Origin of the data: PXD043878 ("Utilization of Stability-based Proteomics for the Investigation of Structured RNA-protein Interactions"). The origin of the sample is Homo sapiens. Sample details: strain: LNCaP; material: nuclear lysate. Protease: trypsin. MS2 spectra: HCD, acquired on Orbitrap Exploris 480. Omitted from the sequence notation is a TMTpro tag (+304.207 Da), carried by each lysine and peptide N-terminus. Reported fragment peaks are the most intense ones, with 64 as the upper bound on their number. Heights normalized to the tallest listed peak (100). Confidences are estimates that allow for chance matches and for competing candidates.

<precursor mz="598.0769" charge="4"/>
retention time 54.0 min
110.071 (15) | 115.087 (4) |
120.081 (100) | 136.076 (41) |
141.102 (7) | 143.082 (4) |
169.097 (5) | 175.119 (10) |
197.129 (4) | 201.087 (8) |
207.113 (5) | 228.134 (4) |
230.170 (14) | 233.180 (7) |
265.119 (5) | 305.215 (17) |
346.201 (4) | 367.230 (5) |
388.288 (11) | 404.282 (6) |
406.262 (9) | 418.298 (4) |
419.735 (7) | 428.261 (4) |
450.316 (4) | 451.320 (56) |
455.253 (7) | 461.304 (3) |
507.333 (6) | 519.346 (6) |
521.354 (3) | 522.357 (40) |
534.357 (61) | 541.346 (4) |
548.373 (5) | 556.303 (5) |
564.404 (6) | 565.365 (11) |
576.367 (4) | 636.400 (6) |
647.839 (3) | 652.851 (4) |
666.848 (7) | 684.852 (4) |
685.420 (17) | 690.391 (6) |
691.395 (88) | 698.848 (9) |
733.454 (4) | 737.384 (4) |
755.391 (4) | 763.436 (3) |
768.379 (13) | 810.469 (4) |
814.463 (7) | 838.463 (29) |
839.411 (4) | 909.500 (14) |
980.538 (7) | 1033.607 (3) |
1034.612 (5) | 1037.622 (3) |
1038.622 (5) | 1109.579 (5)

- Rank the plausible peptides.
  {"VSMDNRLM[+15.9949]ELFPANK": "fairly high", "VSM[+15.9949]DNRLMELFPANK": "very low"}
The doubt is over which residue is modified.

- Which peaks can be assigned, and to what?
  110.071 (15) [?] | 115.087 (4) [?] |
120.081 (100) [immonium F] | 136.076 (41) [?] |
141.102 (7) [?] | 143.082 (4) [?] |
169.097 (5) [?] | 175.119 (10) [?] |
197.129 (4) [?] | 201.087 (8) [?] |
207.113 (5) [?] | 228.134 (4) [?] |
230.170 (14) [?] | 233.180 (7) [?] |
265.119 (5) [?] | 305.215 (17) [cleaved tag] |
346.201 (4) [?] | 367.230 (5) [y4++] |
388.288 (11) [?] | 404.282 (6) [b1] |
406.262 (9) [?] | 418.298 (4) [?] |
419.735 (7) [?] | 428.261 (4) [?] |
450.316 (4) [?] | 451.320 (56) [y1] |
455.253 (7) [?] | 461.304 (3) [?] |
507.333 (6) [?] | 519.346 (6) [?] |
521.354 (3) [?] | 522.357 (40) [?] |
534.357 (61) [?] | 541.346 (4) [?] |
548.373 (5) [?] | 556.303 (5) [?] |
564.404 (6) [?] | 565.365 (11) [y2] |
576.367 (4) [?] | 636.400 (6) [y3] |
647.839 (3) [?] | 652.851 (4) [?] |
666.848 (7) [?] | 684.852 (4) [?] |
685.420 (17) [?] | 690.391 (6) [?] |
691.395 (88) [?] | 698.848 (9) [b9++] |
733.454 (4) [y4] | 737.384 (4) [b4] |
755.391 (4) [b10++] | 763.436 (3) [?] |
768.379 (13) [?] | 810.469 (4) [?] |
814.463 (7) [?] | 838.463 (29) [?] |
839.411 (4) [?] | 909.500 (14) [?] |
980.538 (7) [?] | 1033.607 (3) [?] |
1034.612 (5) [?] | 1037.622 (3) [?] |
1038.622 (5) [?] | 1109.579 (5) [?]